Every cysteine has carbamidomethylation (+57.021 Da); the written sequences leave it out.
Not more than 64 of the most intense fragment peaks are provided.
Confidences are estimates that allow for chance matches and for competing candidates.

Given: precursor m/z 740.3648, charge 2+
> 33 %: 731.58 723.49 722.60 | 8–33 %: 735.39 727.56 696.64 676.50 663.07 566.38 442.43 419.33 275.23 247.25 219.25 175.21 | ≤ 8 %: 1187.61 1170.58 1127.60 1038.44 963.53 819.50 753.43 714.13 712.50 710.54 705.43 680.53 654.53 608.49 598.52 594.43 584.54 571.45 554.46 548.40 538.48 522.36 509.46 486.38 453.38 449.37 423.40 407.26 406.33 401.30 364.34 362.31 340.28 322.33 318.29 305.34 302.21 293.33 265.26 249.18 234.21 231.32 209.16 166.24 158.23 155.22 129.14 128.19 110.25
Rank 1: [+42.0106]-IHSEEDERPIGR
Match confidence: 90%
Modified residues: acetylation on the N-terminus | Calculated monoisotopic mass: 1478.7114 Da | Bond coverage: 7 of 11 | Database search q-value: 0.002 | Residues whose order the peaks leave open: S3-E4, E5-D6, P9-G11
Peak annotations:
immonium H 110.25
a1 128.19
y1-NH3 158.23
y1 175.21
a2 265.26
b2-H2O 275.23
b2 293.33
b3-H2O 362.31
y6²⁺ 364.34
y4 442.43
y8²⁺ 486.38
b4 509.46
y10²⁺ 594.43
y5 598.52
y11²⁺ 663.07
y6-NH3 710.54
y6 727.56
prec-H2O²⁺ 731.58
b6-H2O 735.39
b6 753.43
b8 1038.44
y10-NH3 1170.58
y10 1187.61

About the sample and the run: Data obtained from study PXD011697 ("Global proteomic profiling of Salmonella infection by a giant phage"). The specimen is from Salmonella phage SPN3US. The sample: material: cells; medium: M9CA medium with glucose. Protein digestion was performed with trypsin. Measurements were performed with Orbitrap Fusion Lumos as the instrument. MS2 resolution: low (0.5 m/z tolerance).